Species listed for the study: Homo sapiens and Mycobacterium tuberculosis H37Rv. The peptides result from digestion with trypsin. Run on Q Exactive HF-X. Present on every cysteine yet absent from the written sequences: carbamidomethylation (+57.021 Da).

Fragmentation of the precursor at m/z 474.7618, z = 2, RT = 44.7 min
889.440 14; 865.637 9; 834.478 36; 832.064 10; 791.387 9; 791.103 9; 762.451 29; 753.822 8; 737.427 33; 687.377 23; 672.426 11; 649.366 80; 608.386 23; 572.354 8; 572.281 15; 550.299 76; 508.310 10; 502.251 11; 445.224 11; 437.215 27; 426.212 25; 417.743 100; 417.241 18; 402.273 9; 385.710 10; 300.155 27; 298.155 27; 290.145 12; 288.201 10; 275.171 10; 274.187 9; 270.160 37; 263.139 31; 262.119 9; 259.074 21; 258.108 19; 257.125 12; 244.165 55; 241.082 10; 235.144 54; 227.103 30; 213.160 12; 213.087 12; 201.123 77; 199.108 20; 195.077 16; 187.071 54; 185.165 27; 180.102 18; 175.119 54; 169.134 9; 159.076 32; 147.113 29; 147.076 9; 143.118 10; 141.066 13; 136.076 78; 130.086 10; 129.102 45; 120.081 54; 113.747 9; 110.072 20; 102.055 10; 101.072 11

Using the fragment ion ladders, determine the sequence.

The precursor m/z of 474.7618 at charge 2+ translates to a neutral mass of 947.509 Da.

Reading from the C-terminal end, the y series starts at water plus a proton (19.018):
y1 175.119: +156.101 = R
y2 290.145: +115.026 = D
y3 437.215: +147.070 = F
y4 550.299: +113.084 = L/I
y5 649.366: +99.067 = V
y6 762.451: +113.085 = L/I
Whole peptide (MH+) minus the last y ion: 186.07 = a gap, perhaps W, or A + D, or E + G

Start at 1.007 (a proton) and follow the b series from the N-terminus:
b ion 187.071: +186.064 = a gap, perhaps W, or A + D, or E + G
b ion 300.155: +113.084 = L/I

That gives <gap 186.064>LVLFDR; these steps do not settle the rest. I and L are not distinguished.

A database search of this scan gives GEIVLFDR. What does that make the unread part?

Gap 186.064 -> GE (186.064)
The whole peptide comes to 947.508 Da, against 947.509 measured.

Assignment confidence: almost certain, 99%
Assigned peaks:
| m/z | ion |
|---|---|
| 102.055 | immonium E |
| 120.081 | immonium F |
| 159.076 | a2 |
| 175.119 | y1 |
| 187.071 | b2 |
| 290.145 | y2 |
| 300.155 | b3 |
| 437.215 | y3 |
| 550.299 | y4 |
| 649.366 | y5 |
| 762.451 | y6 |